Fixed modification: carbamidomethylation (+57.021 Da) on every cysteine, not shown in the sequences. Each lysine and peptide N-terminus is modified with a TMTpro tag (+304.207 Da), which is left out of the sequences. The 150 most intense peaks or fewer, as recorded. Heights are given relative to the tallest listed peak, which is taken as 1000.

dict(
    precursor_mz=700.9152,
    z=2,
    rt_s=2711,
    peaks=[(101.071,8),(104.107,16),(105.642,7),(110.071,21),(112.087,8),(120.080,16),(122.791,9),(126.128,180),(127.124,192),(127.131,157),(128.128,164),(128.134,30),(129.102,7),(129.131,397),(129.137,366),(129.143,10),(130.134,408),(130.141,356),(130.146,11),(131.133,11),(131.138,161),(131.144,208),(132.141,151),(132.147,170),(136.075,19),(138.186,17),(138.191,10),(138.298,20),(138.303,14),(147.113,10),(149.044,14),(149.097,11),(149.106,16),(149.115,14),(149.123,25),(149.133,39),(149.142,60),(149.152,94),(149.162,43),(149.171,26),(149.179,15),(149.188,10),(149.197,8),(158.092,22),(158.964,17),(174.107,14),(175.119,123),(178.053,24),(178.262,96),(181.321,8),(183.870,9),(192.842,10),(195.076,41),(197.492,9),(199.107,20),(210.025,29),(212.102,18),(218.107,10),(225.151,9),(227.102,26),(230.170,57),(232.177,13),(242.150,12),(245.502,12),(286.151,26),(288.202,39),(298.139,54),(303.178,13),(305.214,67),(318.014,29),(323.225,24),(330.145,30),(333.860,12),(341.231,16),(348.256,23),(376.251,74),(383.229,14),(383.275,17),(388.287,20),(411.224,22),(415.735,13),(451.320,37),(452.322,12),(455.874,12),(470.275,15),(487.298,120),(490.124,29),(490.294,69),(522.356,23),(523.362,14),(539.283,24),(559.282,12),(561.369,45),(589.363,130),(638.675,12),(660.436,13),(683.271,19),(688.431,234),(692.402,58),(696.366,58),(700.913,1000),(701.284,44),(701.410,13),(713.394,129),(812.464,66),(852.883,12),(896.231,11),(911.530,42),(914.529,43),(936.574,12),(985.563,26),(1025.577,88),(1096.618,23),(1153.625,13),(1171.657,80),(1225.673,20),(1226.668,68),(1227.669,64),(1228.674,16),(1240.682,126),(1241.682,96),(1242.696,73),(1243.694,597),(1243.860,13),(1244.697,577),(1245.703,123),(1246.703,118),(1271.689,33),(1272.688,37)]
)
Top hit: ANVVPEALQR, probability 99%
PTMs: only the fixed ones | Precursor error: +3.6 ppm | Matched intensity: 61% | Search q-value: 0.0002 | From protein: [F-actin]-monooxygenase MICAL1 (Mical1, Q8VDP3) | Protein positions: 323-332 | Measured neutral mass: 1399.816 Da
Labelled peaks:
y1+ 175.119
y2+ 303.178
y4+ 487.298
y6+ 713.394
y7+ 812.464
y8+ 911.530
y9+ 1025.577
b1+ 376.251
b2+ 490.294
b3+ 589.363
b4+ 688.431
b6+ 914.529
b7+ 985.563
y1-NH3+ 158.092
y2-NH3+ 286.151
y4-NH3+ 470.275
y6-NH3+ 696.366
a1+ 348.256
a3+ 561.369
a4+ 660.436
p-NH3++ 692.402
p++ 700.913
int. PEA 298.139
int. PEAL 411.224
int. PEALQ 539.283
imm(Q) 101.071
imm(R-NH3) 112.087
cleaved tag 305.214
reporter 126.128
reporter 127.124
reporter 127.131
reporter 128.128
reporter 128.134
reporter 129.131
reporter 129.137
reporter 129.143
reporter 130.134
reporter 130.141
reporter 130.146
reporter 131.133
reporter 131.138
reporter 131.144
reporter 132.141
reporter 132.147
p++ iso1 701.410

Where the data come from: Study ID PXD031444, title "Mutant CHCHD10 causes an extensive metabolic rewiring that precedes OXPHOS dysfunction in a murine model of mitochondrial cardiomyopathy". Sample origin: Mus musculus. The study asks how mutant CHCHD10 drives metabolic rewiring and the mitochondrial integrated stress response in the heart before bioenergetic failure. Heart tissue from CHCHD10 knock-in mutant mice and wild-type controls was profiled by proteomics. The sample: material: heart. Proteins were cut into peptides with trypsin. Note that the data were acquired on Orbitrap Fusion Lumos with HCD fragmentation.